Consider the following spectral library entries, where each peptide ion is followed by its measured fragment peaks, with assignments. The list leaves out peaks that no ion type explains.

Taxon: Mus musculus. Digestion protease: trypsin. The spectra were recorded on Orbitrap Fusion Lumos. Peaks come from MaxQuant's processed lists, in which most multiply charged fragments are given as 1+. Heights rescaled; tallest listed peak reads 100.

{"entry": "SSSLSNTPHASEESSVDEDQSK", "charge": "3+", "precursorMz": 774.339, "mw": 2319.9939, "peak_mz": [147.076,175.071,216.096,244.092,262.104,357.176,477.229,606.273,721.295,768.664,820.366,822.852,864.868,873.380,907.393,921.889,964.913,965.406,994.433,1339.546,1410.590,1644.706,1859.785,1946.815,2059.903,2146.931], "intensity": [8,8,2,13,3,4,2,2,16,3,8,19,2,7,8,3,4,14,8,2,6,3,15,100,22,48], "annotation": ["a2","b2","int NT","b3-H2O","b3","b4-H2O","y4","y5","y6","p-NH3+++","y7","y15++","y16-NH3++","y16++","y8","y17-NH3++","y18-H2O++","y18-NH3++","y9","y12","y13","y15","y17","y18","y19","y20"]}
Confidence: 0.99